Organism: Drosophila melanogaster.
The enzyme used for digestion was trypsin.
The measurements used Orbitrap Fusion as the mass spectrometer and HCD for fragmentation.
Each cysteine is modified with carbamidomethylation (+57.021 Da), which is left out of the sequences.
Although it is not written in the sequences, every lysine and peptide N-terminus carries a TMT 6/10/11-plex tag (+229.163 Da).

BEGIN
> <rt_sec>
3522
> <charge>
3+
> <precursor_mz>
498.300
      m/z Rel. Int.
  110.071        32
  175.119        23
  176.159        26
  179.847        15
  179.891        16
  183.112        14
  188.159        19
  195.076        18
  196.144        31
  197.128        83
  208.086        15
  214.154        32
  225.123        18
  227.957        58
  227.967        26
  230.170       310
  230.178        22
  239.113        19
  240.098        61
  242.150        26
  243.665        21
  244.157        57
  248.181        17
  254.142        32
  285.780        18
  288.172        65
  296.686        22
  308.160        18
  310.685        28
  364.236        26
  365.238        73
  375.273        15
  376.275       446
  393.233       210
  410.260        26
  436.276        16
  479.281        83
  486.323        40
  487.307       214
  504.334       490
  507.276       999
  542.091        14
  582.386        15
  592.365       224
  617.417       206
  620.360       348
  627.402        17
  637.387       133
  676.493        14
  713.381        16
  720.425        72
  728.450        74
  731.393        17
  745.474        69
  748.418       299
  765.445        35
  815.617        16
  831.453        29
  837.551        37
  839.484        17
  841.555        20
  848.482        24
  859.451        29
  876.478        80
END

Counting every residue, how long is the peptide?
8 residues in total.

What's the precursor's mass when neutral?
Using (m/z − 1.00728) × 3, the mass is 1491.878 Da.

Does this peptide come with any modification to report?
No, none to report.

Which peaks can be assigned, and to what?
376.28	y1
504.33	y2
617.42	y3
745.47	y4
393.23	b1
507.28	b2
620.36	b3
748.42	b4
876.48	b5
486.32	y2-H2O
487.31	y2-NH3
244.16	y2-NH3^2
728.45	y4-NH3
731.39	b4-NH3
859.45	b5-NH3
365.24	a1
479.28	a2
592.37	a3
720.43	a4
848.48	a5
214.15	internal-LQ-CO
242.15	internal-LQ
230.17	tag ion

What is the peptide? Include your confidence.
YNLQQLQK
Match probability: 99%